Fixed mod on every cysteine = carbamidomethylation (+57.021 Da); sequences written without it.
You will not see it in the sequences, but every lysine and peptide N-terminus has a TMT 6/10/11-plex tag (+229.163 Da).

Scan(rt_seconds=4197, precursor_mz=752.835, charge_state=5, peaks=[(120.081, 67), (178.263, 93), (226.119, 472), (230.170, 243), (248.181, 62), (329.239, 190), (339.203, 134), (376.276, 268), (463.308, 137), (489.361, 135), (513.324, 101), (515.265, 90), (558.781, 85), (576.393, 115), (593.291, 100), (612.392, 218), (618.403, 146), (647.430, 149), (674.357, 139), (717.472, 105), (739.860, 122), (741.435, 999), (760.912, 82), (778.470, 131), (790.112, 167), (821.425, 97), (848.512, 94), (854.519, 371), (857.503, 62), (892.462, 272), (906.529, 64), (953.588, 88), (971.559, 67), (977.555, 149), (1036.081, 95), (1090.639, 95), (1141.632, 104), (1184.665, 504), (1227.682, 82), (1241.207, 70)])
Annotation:
226.119	int(PQ)
230.170	whole tag
329.239	b1
339.203	int(PQL)
376.276	y1
489.361	y2
513.324	b3
612.392	b4
618.403	y3
717.472	y4
741.435	b5
790.112	y16^3
848.512	y5
854.519	b6
857.503	y10^2
953.588	b7
971.559	y12^2
977.555	y6
1036.081	y13^2
1090.639	y7
1184.665	y16^2
1241.207	y17^2
Top candidate: VPSVEIVTPQLPTVEVEKEHLEMVEIK
Match confidence: 99%
Close rivals: nothing close
Mods: only the fixed ones; Molecular formula: C162[13C]12H290N35[15N]3O50S; Bond coverage: 18 of 26

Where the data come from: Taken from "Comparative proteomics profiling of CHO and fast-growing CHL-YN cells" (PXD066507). Source species: Cricetulus griseus. Experimental condition: tmt channels: CHO-K1-IgG cells, CHL-YN-IgG cells, lung tissue (triplicates); fraction: 12. The proteins were cleaved with trypsin. Instrument = Orbitrap Fusion Lumos; fragmentation = HCD.